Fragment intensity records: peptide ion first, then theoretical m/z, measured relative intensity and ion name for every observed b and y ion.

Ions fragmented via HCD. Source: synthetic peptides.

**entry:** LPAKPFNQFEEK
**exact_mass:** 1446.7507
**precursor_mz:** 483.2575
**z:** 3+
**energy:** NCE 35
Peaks
pic 1038.489 / 100 "y8"; pic 941.436 / 14 "y7"; pic 794.368 / 24 "y6"; pic 680.325 / 18 "y5"; pic 667.841 / 53 "y11²⁺"; pic 619.314 / 26 "y10²⁺"; pic 583.796 / 30 "y9²⁺"; pic 552.266 / 34 "y4"; pic 519.748 / 53 "y8²⁺"; pic 405.198 / 10 "y3"
pic 282.181 / 25 "b3"; pic 276.155 / 34 "y2"; pic 211.144 / 37 "b2"; pic 147.113 / 87 "y1"
$$$$

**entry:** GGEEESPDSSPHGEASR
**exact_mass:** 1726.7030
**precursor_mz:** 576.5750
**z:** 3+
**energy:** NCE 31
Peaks
pic 1139.508 / 3 "y11"; pic 1042.455 / 4 "y10"; pic 927.428 / 6 "y9"; pic 840.396 / 7 "y8"; pic 807.337 / 3 "y15²⁺"; pic 753.364 / 25 "y7"; pic 742.816 / 16 "y14²⁺"; pic 678.295 / 19 "y13²⁺"; pic 656.311 / 4 "y6"; pic 613.773 / 63 "y12²⁺"
pic 589.210 / 3 "b6"; pic 570.257 / 100 "y11²⁺"; pic 521.731 / 11 "y10²⁺"; pic 519.252 / 13 "y5"; pic 502.178 / 3 "b5"; pic 464.218 / 16 "y9²⁺"; pic 420.702 / 2 "y8²⁺"; pic 377.186 / 9 "y7²⁺"; pic 373.135 / 11 "b4"; pic 333.188 / 3 "y3"
pic 328.659 / 4 "y6²⁺"; pic 262.151 / 2 "y2"; pic 244.093 / 18 "b3"; pic 175.119 / 3 "y1"; pic 115.050 / 12 "b2"
$$$$

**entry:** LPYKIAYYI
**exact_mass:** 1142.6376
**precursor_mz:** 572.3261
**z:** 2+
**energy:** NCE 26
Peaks
pic 1030.561 / 27 "y8"; pic 1012.550 / 27 "b8"; pic 933.508 / 26 "y7"; pic 849.487 / 42 "b7"; pic 770.445 / 8 "y6"; pic 686.424 / 8 "b6"; pic 515.784 / 100 "y8²⁺"; pic 506.779 / 19 "b8²⁺"; pic 425.247 / 10 "b7²⁺"; pic 295.165 / 38 "y2"
pic 211.144 / 13 "b2"; pic 132.102 / 26 "y1"
$$$$

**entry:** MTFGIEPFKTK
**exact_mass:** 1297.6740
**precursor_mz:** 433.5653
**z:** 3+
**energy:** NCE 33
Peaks
pic 919.525 / 37 "y8"; pic 862.503 / 7 "y7"; pic 749.419 / 23 "y6"; pic 620.377 / 100 "y5"; pic 533.800 / 6 "y9²⁺"; pic 523.324 / 13 "y4"; pic 460.266 / 6 "y8²⁺"; pic 437.185 / 7 "b4"; pic 376.255 / 20 "y3"; pic 310.692 / 13 "y5²⁺"
pic 248.160 / 16 "y2"; pic 233.095 / 13 "b2"; pic 147.113 / 41 "y1"
$$$$

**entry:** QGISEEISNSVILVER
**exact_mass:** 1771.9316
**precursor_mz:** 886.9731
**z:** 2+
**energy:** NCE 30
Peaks
pic 1474.775 / 43 "y13"; pic 1387.743 / 14 "y12"; pic 1258.700 / 31 "y11"; pic 1129.658 / 42 "y10"; pic 1016.573 / 100 "y9"; pic 929.541 / 22 "y8"; pic 815.499 / 15 "y7"; pic 728.466 / 9 "y6"; pic 644.289 / 8 "b6"; pic 629.398 / 15 "y5"
pic 516.314 / 19 "y4"; pic 515.246 / 3 "b5"; pic 403.230 / 13 "y3"; pic 386.203 / 3 "b4"; pic 304.162 / 14 "y2"; pic 299.171 / 33 "b3"; pic 186.087 / 19 "b2"; pic 175.119 / 17 "y1"
$$$$

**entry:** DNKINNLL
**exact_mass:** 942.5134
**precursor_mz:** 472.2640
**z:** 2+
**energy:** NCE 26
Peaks
pic 812.426 / 22 "b7"; pic 714.451 / 7 "y6"; pic 699.342 / 100 "b6"; pic 585.299 / 10 "b5"; pic 473.272 / 1 "y4"; pic 471.256 / 10 "b4"; pic 406.717 / 6 "b7²⁺"; pic 359.229 / 1 "y3"; pic 358.172 / 6 "b3"; pic 350.175 / 28 "b6²⁺"
pic 293.153 / 1 "b5²⁺"; pic 245.186 / 9 "y2"; pic 230.077 / 6 "b2"; pic 132.102 / 36 "y1"
$$$$

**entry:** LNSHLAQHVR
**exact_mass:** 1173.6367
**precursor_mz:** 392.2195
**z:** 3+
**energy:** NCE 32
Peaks
pic 947.517 / 1 "y8"; pic 860.485 / 8 "y7"; pic 723.426 / 87 "y6"; pic 636.346 / 2 "b6"; pic 610.342 / 100 "y5"; pic 565.309 / 2 "b5"; pic 539.305 / 27 "y4"; pic 531.284 / 14 "y9²⁺"; pic 474.262 / 15 "y8²⁺"; pic 452.225 / 10 "b4"
pic 430.746 / 39 "y7²⁺"; pic 411.246 / 34 "y3"; pic 362.217 / 5 "y6²⁺"; pic 315.166 / 1 "b3"; pic 305.675 / 5 "y5²⁺"; pic 274.187 / 22 "y2"; pic 270.156 / 1 "y4²⁺"; pic 228.134 / 7 "b2"; pic 206.127 / 9 "y3²⁺"; pic 175.119 / 30 "y1"
$$$$

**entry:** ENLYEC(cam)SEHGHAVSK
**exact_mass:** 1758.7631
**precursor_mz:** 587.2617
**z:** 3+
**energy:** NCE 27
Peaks
pic 815.868 / 5 "y14²⁺"; pic 758.846 / 33 "y13²⁺"; pic 702.304 / 100 "y12²⁺"; pic 620.772 / 93 "y11²⁺"; pic 598.331 / 6 "y6"; pic 556.251 / 36 "y10²⁺"; pic 476.236 / 6 "y9²⁺"; pic 357.177 / 6 "b3"; pic 244.093 / 15 "b2"; pic 234.145 / 11 "y2"
$$$$

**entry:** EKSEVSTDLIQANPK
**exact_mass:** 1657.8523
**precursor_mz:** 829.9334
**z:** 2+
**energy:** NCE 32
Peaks
pic 1415.701 / 7 "b13"; pic 1401.722 / 55 "y13"; pic 1314.690 / 15 "y12"; pic 1301.658 / 3 "b12"; pic 1230.621 / 2 "b11"; pic 1185.647 / 44 "y11"; pic 1102.563 / 6 "b10"; pic 1086.579 / 100 "y10"; pic 999.547 / 30 "y9"; pic 989.479 / 5 "b9"
pic 898.499 / 19 "y8"; pic 876.395 / 7 "b8"; pic 783.472 / 21 "y7"; pic 765.412 / 10 "y14²⁺"; pic 761.368 / 3 "b7"; pic 670.388 / 17 "y6"; pic 660.320 / 4 "b6"; pic 573.288 / 11 "b5"; pic 557.304 / 36 "y5"; pic 474.219 / 16 "b4"
pic 429.246 / 23 "y4"; pic 358.208 / 29 "y3"; pic 345.177 / 21 "b3"; pic 258.145 / 26 "b2"; pic 244.166 / 62 "y2"; pic 147.113 / 7 "y1"
$$$$

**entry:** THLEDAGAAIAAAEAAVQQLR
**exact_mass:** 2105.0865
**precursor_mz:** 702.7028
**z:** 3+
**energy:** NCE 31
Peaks
pic 1463.713 / 1 "b16"; pic 1321.638 / 2 "b14"; pic 1192.596 / 5 "b13"; pic 1127.617 / 19 "y11"; pic 1121.559 / 10 "b12"; pic 1056.580 / 29 "y10"; pic 1050.521 / 15 "b11"; pic 985.543 / 38 "y9"; pic 979.484 / 23 "b10"; pic 966.495 / 1 "b20²⁺"
pic 914.505 / 51 "y8"; pic 866.400 / 100 "b9"; pic 795.363 / 27 "b8"; pic 785.463 / 61 "y7"; pic 732.360 / 4 "b16²⁺"; pic 724.326 / 7 "b7"; pic 714.426 / 68 "y6"; pic 696.841 / 11 "b15²⁺"; pic 667.305 / 6 "b6"; pic 661.323 / 19 "b14²⁺"
pic 643.389 / 53 "y5"; pic 596.801 / 23 "b13²⁺"; pic 596.267 / 3 "b5"; pic 561.283 / 55 "b12²⁺"; pic 544.320 / 52 "y4"; pic 525.764 / 93 "b11²⁺"; pic 490.246 / 70 "b10²⁺"; pic 481.241 / 3 "b4"; pic 433.704 / 43 "b9²⁺"; pic 416.262 / 23 "y3"
pic 398.185 / 12 "b8²⁺"; pic 393.235 / 1 "y7²⁺"; pic 357.716 / 2 "y6²⁺"; pic 352.198 / 5 "b3"; pic 322.198 / 2 "y5²⁺"; pic 288.203 / 14 "y2"; pic 239.114 / 6 "b2"; pic 175.119 / 21 "y1"
$$$$